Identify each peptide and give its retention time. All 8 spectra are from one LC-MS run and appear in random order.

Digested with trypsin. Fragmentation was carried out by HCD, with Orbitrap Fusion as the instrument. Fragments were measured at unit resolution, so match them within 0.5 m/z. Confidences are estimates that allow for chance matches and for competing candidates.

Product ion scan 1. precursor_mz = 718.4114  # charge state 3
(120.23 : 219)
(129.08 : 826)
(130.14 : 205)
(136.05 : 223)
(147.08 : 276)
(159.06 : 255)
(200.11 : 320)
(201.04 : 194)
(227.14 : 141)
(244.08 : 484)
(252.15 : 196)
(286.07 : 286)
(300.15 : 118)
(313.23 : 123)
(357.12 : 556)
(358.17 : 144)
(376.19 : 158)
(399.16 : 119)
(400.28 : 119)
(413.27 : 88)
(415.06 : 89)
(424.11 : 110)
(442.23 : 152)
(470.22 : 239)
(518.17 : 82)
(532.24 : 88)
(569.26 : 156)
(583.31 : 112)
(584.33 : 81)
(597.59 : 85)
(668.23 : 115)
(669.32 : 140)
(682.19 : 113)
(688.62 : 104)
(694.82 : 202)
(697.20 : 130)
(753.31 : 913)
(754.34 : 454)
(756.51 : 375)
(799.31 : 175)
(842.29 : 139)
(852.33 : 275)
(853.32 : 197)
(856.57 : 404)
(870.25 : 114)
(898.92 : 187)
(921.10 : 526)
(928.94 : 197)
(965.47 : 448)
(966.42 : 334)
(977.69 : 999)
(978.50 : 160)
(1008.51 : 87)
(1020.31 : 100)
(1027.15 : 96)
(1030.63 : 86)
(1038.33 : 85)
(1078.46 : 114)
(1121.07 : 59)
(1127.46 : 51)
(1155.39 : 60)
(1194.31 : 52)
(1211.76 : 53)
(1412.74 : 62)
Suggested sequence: AKLESLVEDLVNRSIEPLK - high
Ion assignments:
977.69	y17(2+)
129.08	y1-H2O
357.12	y3
921.10	y16(2+)
244.08	y4(2+)
856.57	y15(2+)
756.51	y13(2+)
200.11	b2
147.08	y1
852.33	b8-H2O
694.82	y18(3+)
898.92	b16(2+)
442.23	b4
358.17	y3 iso1
669.32	y6-NH3
842.29	y7
313.23	b3
300.15	y5(2+)
424.11	b4-H2O
1412.74	y12
RT (min): 84.6

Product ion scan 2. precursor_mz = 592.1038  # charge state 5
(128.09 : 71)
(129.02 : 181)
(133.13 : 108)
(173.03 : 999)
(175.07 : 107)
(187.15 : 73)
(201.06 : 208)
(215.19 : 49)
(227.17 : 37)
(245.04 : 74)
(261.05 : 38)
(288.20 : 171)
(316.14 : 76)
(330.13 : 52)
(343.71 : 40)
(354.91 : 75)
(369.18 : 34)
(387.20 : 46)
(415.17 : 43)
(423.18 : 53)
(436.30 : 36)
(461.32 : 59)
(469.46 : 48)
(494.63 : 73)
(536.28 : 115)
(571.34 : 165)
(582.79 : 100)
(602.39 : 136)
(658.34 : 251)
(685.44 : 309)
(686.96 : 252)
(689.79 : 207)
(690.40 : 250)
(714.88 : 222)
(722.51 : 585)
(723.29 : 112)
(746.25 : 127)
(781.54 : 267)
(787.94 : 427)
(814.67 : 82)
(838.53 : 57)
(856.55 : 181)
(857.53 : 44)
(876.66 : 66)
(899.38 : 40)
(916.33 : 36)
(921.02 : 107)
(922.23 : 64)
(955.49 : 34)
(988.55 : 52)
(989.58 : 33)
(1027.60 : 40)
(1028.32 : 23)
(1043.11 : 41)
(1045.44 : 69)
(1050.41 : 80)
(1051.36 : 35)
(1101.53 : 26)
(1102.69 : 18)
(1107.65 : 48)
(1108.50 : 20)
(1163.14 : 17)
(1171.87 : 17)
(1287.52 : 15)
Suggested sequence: TVEDAVKEMLEHMASTLAQGERIEIR - high
Ion assignments:
173.03	a2
722.51	y13(2+)
787.94	y14(2+)
781.54	y20(3+)
686.96	y12(2+)
714.88	b20(3+)
201.06	b2
689.79	y18-H2O(3+) or b19-H2O(3+)
856.55	y15(2+)
288.20	y2
571.34	y15(3+)
536.28	y9(2+)
921.02	y16(2+)
175.07	y1
814.67	y21(3+)
330.13	b3
1107.65	y19(2+)
343.71	y5(2+)
RT (min): 107.8

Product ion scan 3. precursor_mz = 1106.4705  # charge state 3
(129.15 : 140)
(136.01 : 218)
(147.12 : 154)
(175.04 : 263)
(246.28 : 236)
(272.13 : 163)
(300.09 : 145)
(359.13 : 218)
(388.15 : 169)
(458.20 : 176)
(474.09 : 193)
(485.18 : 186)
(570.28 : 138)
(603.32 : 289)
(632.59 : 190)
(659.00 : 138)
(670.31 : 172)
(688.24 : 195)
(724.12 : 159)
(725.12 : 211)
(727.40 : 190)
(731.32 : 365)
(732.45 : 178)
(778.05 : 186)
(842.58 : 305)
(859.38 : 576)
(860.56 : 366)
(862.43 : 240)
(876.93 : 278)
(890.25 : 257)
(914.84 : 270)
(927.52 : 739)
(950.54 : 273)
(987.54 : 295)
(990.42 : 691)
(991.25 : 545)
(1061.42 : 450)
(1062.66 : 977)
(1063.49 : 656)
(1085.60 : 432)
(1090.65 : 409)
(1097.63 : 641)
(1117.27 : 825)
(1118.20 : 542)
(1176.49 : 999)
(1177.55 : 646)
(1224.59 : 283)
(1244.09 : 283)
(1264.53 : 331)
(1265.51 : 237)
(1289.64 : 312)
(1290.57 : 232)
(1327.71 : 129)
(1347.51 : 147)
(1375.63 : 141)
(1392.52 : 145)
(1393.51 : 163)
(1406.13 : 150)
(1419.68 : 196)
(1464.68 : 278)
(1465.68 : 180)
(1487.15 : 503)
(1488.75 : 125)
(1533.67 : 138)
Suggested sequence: EAQRNQYDSGDQYNDDEIDAMQQDELAR - high
Ion assignments:
1176.49	y10
990.42	y8
1177.55	y10 iso1
859.38	y7
991.25	y8 iso1
1061.42	y9
860.56	y7 iso1
731.32	y6
1264.53	b11
1289.64	y11
603.32	y5
950.54	b16(2+)
175.04	y1
890.25	b7
862.43	a7
1265.51	b11 iso1
1290.57	y11 iso1
359.13	y3
136.01	imm Y
727.40	b6
485.18	b4
732.45	y6 iso1
1392.52	b12
300.09	b5(2+)
1533.67	y13
RT (min): 47.5

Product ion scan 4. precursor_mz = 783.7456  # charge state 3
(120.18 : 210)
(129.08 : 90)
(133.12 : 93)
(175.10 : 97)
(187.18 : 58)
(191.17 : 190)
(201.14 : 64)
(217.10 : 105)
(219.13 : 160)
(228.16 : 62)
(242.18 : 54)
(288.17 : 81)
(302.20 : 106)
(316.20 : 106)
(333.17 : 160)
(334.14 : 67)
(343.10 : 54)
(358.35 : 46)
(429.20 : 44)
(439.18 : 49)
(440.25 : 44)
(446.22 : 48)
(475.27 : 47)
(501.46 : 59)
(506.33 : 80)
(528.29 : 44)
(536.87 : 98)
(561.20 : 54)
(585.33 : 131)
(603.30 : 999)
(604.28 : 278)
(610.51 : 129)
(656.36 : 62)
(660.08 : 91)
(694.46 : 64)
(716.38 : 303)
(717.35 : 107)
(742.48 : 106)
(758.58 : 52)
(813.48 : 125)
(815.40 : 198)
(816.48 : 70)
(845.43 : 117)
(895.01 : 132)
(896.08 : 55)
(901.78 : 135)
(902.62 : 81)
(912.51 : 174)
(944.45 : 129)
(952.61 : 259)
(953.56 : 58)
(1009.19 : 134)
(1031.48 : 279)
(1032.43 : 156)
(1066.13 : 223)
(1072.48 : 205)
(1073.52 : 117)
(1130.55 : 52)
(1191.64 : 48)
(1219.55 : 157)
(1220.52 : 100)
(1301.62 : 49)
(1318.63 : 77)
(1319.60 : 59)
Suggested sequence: AFNLDVQRGAFVSEVLPGSGSAK - high
Ion assignments:
603.30	y7
716.38	y8
1031.48	y11
604.28	y7 iso1
952.61	y19(2+)
1066.13	y21(2+)
120.18	imm F
1072.48	b10
815.40	y9
191.17	a2
219.13	b2
333.17	b3
1219.55	b11
1032.43	y11 iso1
1009.19	y20(2+)
895.01	y18(2+)
585.33	y7-H2O
610.51	b11(2+)
944.45	y10 or b8
1073.52	b10 iso1
845.43	y17(2+)
717.35	y8 iso1
302.20	y7(2+)
1220.52	b11 iso1
536.87	b10(2+)
660.08	b12(2+)
129.08	y1-H2O
288.17	y3-NH3
506.33	y6
1318.63	b12
816.48	y9 iso1
1319.60	b12 iso1
501.46	b9(2+)
561.20	b5
1130.55	y12
1301.62	b12-NH3
446.22	b4
429.20	b4-NH3
RT (min): 69.6

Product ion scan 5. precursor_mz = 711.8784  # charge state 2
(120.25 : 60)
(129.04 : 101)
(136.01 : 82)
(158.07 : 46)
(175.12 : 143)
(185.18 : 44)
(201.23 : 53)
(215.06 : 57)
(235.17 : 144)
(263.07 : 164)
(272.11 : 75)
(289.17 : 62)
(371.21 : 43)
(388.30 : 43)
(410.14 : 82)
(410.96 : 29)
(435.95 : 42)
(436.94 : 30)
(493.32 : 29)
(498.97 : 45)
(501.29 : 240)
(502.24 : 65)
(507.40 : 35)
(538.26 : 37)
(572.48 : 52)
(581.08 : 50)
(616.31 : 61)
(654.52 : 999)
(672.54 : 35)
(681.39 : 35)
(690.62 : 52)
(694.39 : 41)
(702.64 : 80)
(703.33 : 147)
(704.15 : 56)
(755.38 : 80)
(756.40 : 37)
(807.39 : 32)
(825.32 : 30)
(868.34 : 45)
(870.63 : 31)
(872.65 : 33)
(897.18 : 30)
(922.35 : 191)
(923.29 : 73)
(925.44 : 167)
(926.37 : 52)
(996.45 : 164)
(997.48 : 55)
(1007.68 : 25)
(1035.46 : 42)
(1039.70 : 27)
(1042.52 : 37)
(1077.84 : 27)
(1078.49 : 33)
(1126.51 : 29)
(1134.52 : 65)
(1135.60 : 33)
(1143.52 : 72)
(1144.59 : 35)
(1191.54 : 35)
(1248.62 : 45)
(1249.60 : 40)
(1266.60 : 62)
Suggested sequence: DFFAGIRDIVGGR - high
Ion assignments:
654.52	y12(2+)
501.29	y5
922.35	b8
925.44	y9-NH3
996.45	y10-NH3
263.07	b2
235.17	a2
175.12	y1
410.14	b3
755.38	y7-NH3
702.64	parent-H2O(2+)
272.11	y3-NH3
923.29	b8 iso1
1143.52	y11-NH3
1134.52	b10
502.24	y5 iso1
289.17	y3
616.31	y6
215.06	y2-NH3
997.48	y10-NH3 iso1
926.37	y9-NH3 iso1
158.07	y1-NH3
1248.62	b12
371.21	y4-NH3
388.30	y4
1035.46	b9
1249.60	b12 iso1
756.40	y7-NH3 iso1
538.26	b5
1144.59	y11-NH3 iso1
1191.54	b11
507.40	y10(2+)
1135.60	b10 iso1
807.39	b7
410.96	b3 iso1
RT (min): 82.3

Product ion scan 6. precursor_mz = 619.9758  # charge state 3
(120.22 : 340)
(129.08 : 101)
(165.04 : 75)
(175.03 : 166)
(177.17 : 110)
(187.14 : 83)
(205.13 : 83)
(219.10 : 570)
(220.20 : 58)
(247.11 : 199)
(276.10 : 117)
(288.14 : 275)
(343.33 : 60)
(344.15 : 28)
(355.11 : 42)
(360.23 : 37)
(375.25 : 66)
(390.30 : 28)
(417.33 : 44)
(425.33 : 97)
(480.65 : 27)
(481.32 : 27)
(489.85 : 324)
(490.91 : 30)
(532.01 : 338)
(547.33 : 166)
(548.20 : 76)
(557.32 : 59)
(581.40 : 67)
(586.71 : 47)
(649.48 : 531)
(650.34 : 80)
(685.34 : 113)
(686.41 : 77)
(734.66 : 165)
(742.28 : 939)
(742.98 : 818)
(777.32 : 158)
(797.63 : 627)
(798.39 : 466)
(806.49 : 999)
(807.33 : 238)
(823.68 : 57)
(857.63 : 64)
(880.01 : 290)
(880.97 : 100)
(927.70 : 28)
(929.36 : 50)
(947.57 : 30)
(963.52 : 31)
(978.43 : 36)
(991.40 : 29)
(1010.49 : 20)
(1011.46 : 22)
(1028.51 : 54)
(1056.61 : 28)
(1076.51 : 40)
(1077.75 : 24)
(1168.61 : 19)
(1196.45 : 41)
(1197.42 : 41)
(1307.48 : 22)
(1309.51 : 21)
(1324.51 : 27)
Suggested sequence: VFQGEGFDEYLREIR - high
Ion assignments:
806.49	y13(2+)
742.28	y12(2+)
219.10	a2
649.48	y10(2+)
120.22	imm F
489.85	y7(2+)
880.01	y14(2+)
288.14	y2
247.11	b2
547.33	y8(2+)
175.03	y1
777.32	b13-NH3(2+) or b13-H2O(2+)
425.33	y6(2+)
375.25	b3
586.71	b10(2+)
417.33	y3
1076.51	y8-NH3
978.43	y7
991.40	b9-H2O
RT (min): 65.7

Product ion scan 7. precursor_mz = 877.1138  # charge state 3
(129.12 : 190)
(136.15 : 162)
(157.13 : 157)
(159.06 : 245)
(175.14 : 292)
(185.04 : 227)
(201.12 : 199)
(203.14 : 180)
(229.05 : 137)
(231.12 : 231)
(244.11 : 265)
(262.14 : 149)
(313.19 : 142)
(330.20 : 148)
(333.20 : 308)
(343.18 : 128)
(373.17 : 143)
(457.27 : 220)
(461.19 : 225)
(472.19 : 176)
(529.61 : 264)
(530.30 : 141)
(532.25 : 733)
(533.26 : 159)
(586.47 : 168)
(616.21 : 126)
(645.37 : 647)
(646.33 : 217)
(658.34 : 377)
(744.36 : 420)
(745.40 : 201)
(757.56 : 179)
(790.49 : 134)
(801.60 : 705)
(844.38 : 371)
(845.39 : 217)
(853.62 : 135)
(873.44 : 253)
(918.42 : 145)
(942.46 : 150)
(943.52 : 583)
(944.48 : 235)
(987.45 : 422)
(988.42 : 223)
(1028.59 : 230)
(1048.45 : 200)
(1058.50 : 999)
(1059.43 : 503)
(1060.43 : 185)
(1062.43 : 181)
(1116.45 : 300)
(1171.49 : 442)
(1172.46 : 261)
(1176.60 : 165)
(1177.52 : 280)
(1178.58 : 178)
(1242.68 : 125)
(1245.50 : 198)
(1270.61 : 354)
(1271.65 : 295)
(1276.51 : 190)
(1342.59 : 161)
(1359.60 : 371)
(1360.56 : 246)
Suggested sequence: RLASTEWVDIVNEENEVIAQASR - high
Ion assignments:
1058.50	b9
532.25	y5
645.37	y6
943.52	b8 or b16(2+)
1059.43	b9 iso1
1171.49	b10
987.45	y9
744.36	y7
658.34	b6
844.38	b7
1359.60	y12
1270.61	b11
333.20	y3
1116.45	y10
1271.65	b11 iso1
175.14	y1
244.11	y2-H2O
1172.46	b10 iso1
873.44	y8
1360.56	y12 iso1
159.06	imm W
231.12	y4(2+)
461.19	y4
988.42	y9 iso1
646.33	y6 iso1
845.39	b7 iso1
745.40	y7 iso1
1245.50	y11
129.12	a1
757.56	b13(2+)
472.19	b8(2+)
586.47	b10(2+)
1342.59	y12-NH3
533.26	y5 iso1
157.13	y1-H2O
262.14	y2
313.19	a3
RT (min): 82.6

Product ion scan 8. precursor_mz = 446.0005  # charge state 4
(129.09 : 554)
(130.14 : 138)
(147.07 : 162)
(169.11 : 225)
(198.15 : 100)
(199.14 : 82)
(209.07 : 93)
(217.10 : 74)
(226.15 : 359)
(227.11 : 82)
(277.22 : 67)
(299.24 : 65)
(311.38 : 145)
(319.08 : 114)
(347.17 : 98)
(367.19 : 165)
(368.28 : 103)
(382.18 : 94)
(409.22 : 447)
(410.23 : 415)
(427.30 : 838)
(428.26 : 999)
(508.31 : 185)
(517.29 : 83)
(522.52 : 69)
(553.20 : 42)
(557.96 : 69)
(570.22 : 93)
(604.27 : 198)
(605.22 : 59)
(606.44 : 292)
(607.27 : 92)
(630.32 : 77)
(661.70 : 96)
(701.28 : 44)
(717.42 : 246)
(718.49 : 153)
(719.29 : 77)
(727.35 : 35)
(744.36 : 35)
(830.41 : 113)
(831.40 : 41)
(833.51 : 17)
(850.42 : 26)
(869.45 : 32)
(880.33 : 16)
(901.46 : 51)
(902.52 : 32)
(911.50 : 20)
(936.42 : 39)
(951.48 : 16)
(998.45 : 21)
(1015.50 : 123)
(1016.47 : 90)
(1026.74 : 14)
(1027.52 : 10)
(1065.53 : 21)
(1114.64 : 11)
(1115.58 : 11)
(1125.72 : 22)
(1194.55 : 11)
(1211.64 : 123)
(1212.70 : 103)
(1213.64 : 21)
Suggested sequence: TDKPQPVNALLKEAEK - high
Ion assignments:
129.09	y1-H2O
606.44	y11(2+)
717.42	y6
604.27	y5
508.31	y9(2+)
147.07	y1
1015.50	y9
1211.64	y11
830.41	y7
1212.70	y11 iso1
347.17	y3
570.22	b5
1016.47	y9 iso1
217.10	b2
522.52	y14(3+)
557.96	y10(2+)
605.22	y5 iso1
901.46	y8
553.20	b5-NH3
744.36	b14-H2O(2+)
902.52	y8 iso1
998.45	y9-NH3
880.33	b8
951.48	b9
1114.64	y10
RT (min): 29.5